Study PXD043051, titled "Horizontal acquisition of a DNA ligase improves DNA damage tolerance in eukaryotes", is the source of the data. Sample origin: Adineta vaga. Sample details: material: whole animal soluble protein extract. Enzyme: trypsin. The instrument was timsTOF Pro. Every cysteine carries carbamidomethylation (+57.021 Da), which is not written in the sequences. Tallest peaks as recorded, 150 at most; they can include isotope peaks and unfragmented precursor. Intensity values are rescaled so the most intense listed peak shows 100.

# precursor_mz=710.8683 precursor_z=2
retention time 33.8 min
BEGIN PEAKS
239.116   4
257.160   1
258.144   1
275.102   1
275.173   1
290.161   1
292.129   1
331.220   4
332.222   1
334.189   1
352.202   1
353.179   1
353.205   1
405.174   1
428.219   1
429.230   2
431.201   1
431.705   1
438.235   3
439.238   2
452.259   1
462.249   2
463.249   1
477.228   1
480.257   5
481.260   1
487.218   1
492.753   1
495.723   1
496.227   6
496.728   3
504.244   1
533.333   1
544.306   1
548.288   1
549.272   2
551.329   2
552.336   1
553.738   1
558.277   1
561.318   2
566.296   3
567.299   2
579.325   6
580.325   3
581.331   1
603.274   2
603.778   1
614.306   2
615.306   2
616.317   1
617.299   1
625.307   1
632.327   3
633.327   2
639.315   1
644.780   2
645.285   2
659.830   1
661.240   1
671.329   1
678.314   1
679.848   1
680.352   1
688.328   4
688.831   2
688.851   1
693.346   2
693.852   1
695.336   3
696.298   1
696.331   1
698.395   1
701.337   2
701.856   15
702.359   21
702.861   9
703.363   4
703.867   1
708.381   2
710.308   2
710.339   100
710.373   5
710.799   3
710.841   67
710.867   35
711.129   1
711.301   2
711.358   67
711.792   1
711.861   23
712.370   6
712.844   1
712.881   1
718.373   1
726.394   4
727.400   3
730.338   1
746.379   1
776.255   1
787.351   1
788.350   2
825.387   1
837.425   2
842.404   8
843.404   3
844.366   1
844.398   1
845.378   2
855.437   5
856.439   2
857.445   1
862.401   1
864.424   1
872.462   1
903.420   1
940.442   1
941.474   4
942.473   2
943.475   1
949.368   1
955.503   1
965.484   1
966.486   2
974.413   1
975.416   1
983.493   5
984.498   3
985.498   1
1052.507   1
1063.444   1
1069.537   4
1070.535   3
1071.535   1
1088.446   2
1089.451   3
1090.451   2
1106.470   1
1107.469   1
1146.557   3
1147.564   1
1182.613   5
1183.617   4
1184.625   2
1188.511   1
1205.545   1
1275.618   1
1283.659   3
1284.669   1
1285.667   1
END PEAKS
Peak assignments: 275.173 (y2 +QK) | 438.235 (y3 +Y) | 566.296 (y4 +Q) | 695.336 (y5 +E) | 842.404 (y6 +F) | 941.474 (y7 +V) | 1069.537 (y8 +Q) | 1182.613 (y9 +L) | 1283.659 (y10 +T) | 239.116 (b2 +HT) | 352.202 (b3 +L) | 480.257 (b4 +Q) | 579.325 (b5 +V) | 726.394 (b6 +F) | 855.437 (b7 +E) | 428.219 (b7^2+) | 983.493 (b8 +Q) | 1146.557 (b9 +Y) | 257.160 (y2-18) | 258.144 (y2-17) | 549.272 (y4-17) | 678.314 (y5-17) | 825.387 (y6-17) | 1052.507 (y8-17) | 334.189 (b3-18) | 462.249 (b4-18) | 561.318 (b5-18) | 708.381 (b6-18) | 837.425 (b7-18) | 965.484 (b8-18) | 452.259 (a4) | 551.329 (a5) | 698.395 (a6) | 955.503 (a8) | 701.856 (precursor-18^2+) | 702.359 (precursor-17^2+) | 710.867 (precursor^2+) | 292.129 (internal-QY) | 405.174 (internal-FEQ) | 504.244 (internal-QVFE) | 439.238 (y3 isotope) | 463.249 (b4-18 isotope) | 481.260 (b4 isotope) | 552.336 (a5 isotope) | 567.299 (y4 isotope) | 580.325 (b5 isotope) | 581.331 (b5 2nd isotope) | 702.861 (precursor-17^2+ isotope) | 703.363 (precursor-17^2+ 2nd isotope) | 703.867 (precursor-17^2+ 3rd isotope) | 727.400 (b6 isotope) | 843.404 (y6 isotope) | 856.439 (b7 isotope) | 857.445 (b7 2nd isotope) | 942.473 (y7 isotope) | 943.475 (y7 2nd isotope) | 984.498 (b8 isotope) | 985.498 (b8 2nd isotope) | 1070.535 (y8 isotope) | 1071.535 (y8 2nd isotope) | 1147.564 (b9 isotope) | 1183.617 (y9 isotope) | 1184.625 (y9 2nd isotope) | 1284.669 (y10 isotope) | 1285.667 (y10 2nd isotope)
Sequences that fit:
#1 HTLQVFEQYQK - high, 99%
Monoisotopic mass: 1419.7147 Da
Precursor mass error: +5.2 ppm
Share of listed intensity explained: 37%
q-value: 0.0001
Observed mass: 1419.722 Da